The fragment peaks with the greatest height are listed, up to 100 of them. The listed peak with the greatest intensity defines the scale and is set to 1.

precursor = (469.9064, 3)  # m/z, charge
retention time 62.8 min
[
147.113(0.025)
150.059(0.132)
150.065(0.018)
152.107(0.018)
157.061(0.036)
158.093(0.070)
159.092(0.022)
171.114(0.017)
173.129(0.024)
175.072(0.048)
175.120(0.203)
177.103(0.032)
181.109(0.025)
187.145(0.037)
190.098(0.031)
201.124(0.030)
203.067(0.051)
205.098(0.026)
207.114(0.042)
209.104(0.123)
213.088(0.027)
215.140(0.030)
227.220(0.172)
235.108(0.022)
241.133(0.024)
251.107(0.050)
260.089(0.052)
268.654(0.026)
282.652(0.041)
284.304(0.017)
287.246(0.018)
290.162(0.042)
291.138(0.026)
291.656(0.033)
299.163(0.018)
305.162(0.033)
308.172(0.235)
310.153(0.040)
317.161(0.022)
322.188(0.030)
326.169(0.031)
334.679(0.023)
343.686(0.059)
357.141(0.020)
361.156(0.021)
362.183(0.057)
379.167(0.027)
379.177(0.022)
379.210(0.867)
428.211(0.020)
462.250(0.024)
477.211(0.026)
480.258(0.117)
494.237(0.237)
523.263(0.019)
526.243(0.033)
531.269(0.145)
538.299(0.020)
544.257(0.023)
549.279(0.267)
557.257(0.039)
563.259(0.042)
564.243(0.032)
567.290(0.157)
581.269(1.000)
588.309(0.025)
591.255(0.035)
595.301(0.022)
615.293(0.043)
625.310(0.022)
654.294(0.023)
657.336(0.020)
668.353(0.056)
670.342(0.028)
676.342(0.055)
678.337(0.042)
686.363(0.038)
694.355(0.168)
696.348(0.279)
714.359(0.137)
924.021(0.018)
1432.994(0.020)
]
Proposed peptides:
1. AVHATSFLSDGFR	high
Mods: none
Mass error: +2.2 ppm
Species: Danio rerio
Order taken from the database: A1-V2, D10-G11
Assigned peaks: 158.093 (y1-NH3), 171.114 (b2), 173.129 (internal LS-CO), 175.072 (internal SD-CO), 175.120 (y1), 177.103 (internal GF-CO), 181.109 (internal HA-CO), 201.124 (internal LS), 203.067 (internal SD), 205.098 (internal GF), 207.114 (internal SF-CO), 209.104 (internal HA), 235.108 (internal SF), 260.089 (internal SDG), 290.162 (b3-H2O), 291.138 (y5^2), 305.162 (y2-NH3), 308.172 (b3), 310.153 (internal HAT), 322.188 (y2), 362.183 (y3-NH3), 379.210 (b4), 462.250 (b5-H2O), 477.211 (y4-NH3), 480.258 (b5), 494.237 (y4), 549.279 (b6-H2O), 563.259 (y5-H2O), 564.243 (y5-NH3), 567.290 (b6), 581.269 (y5), 676.342 (y6-H2O), 686.363 (a7), 694.355 (y6), 696.348 (b7-H2O), 714.359 (b7)

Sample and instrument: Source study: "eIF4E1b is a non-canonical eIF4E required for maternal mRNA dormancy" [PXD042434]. Material from Danio rerio was analysed. The protease here was trypsin. For these spectra the fragmentation method was HCD.